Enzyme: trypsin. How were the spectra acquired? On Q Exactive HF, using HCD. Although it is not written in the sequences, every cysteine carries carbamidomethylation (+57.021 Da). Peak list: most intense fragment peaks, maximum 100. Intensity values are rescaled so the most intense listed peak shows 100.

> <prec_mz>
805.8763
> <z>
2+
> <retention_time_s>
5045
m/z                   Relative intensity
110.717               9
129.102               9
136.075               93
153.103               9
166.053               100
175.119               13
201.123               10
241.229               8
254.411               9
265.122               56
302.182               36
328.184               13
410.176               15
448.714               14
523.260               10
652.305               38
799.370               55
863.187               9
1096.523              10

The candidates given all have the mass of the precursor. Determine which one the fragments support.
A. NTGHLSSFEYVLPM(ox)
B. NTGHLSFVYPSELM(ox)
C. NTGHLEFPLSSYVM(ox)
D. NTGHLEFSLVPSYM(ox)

Best fit: C

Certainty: 0.99
Annotation: 136.075 (immonium Y) | 166.053 (y1) | 201.123 (y2-CH4SO) | 265.122 (y2) | 410.176 (b4) | 448.714 (b8^2+) | 523.260 (b5) | 652.305 (b6) | 799.370 (b7) | 1096.523 (b10)